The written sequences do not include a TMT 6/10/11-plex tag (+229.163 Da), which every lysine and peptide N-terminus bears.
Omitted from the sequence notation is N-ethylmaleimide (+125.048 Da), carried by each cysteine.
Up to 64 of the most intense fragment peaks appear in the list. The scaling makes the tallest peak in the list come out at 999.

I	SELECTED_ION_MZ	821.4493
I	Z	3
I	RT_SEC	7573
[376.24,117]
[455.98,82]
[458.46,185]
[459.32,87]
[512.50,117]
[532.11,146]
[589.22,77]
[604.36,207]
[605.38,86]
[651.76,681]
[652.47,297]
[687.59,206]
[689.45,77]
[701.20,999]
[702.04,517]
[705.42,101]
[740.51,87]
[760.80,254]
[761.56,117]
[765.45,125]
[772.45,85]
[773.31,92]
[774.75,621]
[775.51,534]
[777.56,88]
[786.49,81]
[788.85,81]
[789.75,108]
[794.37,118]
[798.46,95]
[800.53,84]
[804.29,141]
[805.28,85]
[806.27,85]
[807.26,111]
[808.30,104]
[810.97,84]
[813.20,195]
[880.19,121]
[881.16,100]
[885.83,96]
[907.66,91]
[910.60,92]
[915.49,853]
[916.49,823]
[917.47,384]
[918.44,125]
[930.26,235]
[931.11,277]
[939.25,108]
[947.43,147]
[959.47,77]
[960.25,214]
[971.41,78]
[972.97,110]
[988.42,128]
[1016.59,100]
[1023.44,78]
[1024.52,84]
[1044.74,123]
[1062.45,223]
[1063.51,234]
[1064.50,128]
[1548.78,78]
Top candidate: HGYPLILYDVFPDVCK, probability 99%
Chemical formula: C112[13C]8H178N22[15N]2O29S
Calculated mass: 2461.3121 Da
Mass error: +5.7 ppm
Cleavages seen: 7 of 15
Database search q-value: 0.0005
From protein: 3-hydroxyisobutyrate dehydrogenase, mitochondrial (Hibadh, Q99L13)
Protein positions: 60-75
Stretches of unproven order: H1-I6, Y8-D9, P12-V14
Assignments:
376.24	y1+
604.36	y2+
915.49	y5+
458.46	y5++
1062.45	y6+
910.60	b6+
455.98	b6++
1023.44	b7+
512.50	b7++
651.76	b9++
701.20	b10++
774.75	b11++
765.45	b11-H2O++
605.38	y2+ isotope

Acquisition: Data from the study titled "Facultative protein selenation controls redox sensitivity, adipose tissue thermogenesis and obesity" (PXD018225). Biological source: Mus musculus. Proteolysis: trypsin. MS2 spectra: CID, acquired on LTQ Orbitrap Velos. Low-resolution MS/MS; allow 0.5 m/z on fragment masses.